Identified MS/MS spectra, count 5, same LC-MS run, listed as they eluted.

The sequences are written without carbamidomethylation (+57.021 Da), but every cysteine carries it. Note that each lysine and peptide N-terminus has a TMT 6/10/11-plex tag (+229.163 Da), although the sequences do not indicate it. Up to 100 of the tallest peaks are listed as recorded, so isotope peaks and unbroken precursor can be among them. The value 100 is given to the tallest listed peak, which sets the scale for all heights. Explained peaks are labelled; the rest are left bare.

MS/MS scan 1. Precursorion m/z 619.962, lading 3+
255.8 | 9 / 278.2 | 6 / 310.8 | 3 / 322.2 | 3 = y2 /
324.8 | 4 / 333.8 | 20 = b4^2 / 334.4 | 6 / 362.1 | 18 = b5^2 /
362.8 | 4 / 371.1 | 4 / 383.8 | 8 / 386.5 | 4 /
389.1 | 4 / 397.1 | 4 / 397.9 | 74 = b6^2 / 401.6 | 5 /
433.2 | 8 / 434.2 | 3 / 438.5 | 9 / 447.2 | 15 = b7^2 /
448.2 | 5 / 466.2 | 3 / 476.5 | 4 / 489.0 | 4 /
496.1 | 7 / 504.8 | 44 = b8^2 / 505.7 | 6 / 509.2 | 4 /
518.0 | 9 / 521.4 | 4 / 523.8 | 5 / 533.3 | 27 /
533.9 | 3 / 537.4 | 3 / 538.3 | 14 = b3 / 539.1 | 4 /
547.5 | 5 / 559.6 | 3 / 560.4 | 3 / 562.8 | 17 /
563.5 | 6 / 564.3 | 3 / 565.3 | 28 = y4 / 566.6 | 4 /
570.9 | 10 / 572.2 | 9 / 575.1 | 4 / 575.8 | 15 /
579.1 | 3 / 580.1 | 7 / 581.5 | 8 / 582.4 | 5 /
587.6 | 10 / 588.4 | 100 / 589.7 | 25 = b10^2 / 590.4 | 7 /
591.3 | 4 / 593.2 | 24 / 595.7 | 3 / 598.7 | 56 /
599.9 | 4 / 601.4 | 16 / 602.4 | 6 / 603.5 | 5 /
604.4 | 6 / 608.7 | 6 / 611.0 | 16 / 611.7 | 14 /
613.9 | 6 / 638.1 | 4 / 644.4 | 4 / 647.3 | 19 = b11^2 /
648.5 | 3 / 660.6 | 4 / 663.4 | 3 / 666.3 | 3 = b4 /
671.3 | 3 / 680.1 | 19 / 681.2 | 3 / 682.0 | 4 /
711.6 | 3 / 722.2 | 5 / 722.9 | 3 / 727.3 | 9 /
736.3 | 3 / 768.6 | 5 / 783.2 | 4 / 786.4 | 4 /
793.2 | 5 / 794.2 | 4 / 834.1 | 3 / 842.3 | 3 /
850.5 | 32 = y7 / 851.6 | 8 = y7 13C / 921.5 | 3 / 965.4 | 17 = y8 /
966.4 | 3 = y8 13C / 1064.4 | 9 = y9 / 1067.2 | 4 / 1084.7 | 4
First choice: NGHQGAVDGIDENM[Oxidation]R - 99%
Source protein: Amidohydrolase family protein (PAPYR_5732, A0ABQ8UP84) | Residues whose order the peaks leave open: N1-H3, G9-I10, E12-N13, M14-R15

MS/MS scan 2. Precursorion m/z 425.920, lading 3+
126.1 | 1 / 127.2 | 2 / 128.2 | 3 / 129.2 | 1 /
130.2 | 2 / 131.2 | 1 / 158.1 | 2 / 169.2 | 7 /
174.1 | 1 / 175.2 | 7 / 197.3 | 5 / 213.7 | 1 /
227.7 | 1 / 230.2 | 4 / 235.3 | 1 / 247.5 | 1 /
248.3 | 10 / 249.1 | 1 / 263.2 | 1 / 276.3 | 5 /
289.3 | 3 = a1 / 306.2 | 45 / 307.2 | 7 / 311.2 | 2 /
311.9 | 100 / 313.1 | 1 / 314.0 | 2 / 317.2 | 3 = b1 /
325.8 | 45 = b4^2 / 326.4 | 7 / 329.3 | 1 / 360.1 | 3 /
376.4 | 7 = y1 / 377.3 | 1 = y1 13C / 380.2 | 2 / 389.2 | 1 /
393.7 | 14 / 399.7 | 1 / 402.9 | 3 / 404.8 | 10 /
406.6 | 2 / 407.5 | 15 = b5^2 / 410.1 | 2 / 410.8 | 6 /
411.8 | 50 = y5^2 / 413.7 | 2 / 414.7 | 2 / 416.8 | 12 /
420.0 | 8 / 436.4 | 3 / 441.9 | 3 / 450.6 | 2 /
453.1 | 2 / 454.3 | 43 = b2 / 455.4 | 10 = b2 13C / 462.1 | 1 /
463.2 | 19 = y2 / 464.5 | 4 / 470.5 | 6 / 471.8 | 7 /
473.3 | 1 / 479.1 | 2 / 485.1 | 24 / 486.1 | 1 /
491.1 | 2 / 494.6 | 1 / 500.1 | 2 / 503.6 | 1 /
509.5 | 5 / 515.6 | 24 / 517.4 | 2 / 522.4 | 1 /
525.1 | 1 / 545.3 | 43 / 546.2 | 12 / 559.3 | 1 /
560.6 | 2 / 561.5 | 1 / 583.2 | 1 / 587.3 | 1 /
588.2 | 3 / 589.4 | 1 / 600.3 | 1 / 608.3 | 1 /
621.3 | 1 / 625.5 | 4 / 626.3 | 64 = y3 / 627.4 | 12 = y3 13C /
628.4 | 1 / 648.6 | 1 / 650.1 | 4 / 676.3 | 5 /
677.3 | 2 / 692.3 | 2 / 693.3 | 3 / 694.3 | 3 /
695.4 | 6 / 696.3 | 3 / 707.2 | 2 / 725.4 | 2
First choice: SHPVYSK - 99%
Source protein: dynamin GTPase (PAPYR_3413, A0ABQ8UNK2) | Residues whose order the peaks leave open: P3-V4

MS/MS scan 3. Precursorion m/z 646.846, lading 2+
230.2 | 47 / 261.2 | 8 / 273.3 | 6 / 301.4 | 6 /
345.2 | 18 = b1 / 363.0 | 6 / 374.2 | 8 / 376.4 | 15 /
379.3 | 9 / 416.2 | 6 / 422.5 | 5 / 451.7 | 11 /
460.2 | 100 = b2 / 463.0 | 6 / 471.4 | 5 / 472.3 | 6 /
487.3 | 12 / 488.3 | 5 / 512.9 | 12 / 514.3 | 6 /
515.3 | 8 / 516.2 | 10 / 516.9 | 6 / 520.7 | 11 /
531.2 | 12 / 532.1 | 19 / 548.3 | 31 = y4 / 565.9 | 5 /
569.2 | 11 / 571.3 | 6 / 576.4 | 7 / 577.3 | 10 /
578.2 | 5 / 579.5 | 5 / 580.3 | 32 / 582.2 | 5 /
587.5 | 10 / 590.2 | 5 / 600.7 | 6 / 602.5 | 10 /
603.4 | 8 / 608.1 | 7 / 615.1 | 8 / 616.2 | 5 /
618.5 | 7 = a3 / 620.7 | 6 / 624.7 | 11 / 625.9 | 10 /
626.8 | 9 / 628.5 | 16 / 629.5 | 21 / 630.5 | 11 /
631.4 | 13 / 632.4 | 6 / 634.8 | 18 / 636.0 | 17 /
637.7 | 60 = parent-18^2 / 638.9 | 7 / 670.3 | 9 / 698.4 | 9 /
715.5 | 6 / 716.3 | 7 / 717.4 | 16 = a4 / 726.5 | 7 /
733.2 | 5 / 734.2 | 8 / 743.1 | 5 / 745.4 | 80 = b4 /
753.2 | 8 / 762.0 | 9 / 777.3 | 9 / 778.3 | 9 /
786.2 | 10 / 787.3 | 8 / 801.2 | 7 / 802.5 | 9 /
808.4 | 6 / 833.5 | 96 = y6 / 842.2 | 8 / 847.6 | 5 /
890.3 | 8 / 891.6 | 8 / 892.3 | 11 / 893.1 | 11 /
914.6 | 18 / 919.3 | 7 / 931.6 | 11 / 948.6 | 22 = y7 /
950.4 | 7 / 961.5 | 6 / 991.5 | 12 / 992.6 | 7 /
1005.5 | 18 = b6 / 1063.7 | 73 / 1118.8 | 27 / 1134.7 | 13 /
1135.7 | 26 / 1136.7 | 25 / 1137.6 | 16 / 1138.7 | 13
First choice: DDWVPYIR - 98%
Source protein: Uncharacterized protein (PAPYR_1159, A0ABQ8UW77) | Residues whose order the peaks leave open: W3-V4, P5-Y6, I7-R8

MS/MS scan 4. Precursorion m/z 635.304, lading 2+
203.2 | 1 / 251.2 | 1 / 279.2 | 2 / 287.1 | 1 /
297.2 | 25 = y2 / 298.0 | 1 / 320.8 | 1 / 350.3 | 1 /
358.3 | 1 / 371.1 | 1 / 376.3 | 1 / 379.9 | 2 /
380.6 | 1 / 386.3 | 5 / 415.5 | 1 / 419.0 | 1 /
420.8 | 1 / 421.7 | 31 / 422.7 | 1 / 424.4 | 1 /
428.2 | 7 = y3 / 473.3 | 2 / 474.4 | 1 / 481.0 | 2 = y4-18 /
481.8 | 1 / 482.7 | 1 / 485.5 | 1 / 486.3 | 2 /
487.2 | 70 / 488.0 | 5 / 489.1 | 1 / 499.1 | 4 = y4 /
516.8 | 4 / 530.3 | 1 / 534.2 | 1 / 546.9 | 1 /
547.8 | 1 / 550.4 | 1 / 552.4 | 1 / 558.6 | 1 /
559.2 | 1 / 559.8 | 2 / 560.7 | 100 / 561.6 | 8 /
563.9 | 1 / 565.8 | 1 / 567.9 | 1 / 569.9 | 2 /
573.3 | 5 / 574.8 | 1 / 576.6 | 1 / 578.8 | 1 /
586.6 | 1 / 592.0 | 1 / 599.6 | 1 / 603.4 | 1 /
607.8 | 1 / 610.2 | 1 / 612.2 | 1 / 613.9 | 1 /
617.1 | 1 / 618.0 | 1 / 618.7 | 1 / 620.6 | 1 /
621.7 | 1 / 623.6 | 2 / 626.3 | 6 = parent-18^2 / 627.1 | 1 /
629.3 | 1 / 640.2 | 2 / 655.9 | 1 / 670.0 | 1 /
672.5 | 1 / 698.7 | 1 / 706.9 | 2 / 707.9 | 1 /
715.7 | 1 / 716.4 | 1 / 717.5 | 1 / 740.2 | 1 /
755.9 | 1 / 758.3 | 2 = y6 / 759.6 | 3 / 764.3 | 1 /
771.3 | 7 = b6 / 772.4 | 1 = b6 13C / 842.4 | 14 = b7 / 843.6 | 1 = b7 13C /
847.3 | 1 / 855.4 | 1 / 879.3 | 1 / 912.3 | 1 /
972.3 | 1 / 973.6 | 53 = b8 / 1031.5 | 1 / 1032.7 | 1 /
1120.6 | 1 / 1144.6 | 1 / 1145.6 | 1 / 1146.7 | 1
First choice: GAGPQMAMFM - 99%
Source protein: COP9 signalosome complex subunit 6 (PAPYR_9904, A0ABQ8U741) | Residues whose order the peaks leave open: G1-P4, Q5-M6, F9-M10

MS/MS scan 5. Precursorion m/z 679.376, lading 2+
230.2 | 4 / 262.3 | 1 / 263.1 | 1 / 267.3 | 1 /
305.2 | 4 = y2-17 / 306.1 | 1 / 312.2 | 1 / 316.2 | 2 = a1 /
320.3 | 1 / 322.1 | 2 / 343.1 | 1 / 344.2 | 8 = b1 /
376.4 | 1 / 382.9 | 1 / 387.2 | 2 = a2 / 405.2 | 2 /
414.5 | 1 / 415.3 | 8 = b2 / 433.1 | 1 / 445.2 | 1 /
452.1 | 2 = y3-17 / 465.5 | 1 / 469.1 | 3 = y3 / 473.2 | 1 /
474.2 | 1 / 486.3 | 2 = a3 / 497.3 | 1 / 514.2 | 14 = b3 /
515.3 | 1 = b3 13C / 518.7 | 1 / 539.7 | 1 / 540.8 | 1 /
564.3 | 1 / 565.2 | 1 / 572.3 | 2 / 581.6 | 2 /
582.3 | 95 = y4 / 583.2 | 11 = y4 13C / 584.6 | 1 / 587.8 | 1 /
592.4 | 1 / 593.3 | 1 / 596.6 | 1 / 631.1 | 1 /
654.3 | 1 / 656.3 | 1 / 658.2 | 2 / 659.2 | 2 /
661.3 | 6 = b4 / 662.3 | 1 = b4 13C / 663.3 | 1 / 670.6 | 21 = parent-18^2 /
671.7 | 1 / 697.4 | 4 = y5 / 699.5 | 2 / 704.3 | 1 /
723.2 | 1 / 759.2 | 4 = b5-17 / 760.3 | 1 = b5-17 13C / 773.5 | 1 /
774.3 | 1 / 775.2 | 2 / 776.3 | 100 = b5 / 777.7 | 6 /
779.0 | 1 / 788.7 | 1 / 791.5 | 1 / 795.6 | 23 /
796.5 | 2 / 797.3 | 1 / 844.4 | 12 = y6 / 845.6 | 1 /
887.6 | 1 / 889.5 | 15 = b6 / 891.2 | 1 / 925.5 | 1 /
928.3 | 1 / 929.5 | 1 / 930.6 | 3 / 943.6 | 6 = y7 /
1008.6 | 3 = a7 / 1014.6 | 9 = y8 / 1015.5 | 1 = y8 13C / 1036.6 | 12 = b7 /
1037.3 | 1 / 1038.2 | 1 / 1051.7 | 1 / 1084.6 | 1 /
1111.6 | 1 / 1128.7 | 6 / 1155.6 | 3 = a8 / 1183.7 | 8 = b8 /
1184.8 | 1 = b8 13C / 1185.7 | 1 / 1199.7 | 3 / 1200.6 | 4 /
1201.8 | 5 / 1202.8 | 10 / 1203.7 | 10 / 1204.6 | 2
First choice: NAVFDLFFR - 99%
Source protein: Nicotinate phosphoribosyltransferase (PAPYR_260, A0ABQ8UV92) | Residues whose order the peaks leave open: none

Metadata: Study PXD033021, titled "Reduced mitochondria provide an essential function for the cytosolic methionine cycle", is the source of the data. The biological material was derived from Paratrimastix pyriformis. Experimental condition: material: cells; tmt channels: differential centrifugation subcellular fractions (LOPIT). The proteins had been digested by trypsin. Peptides were fragmented with CID and the spectra were recorded on Orbitrap Fusion. Low-resolution MS/MS; allow 0.5 m/z on fragment masses.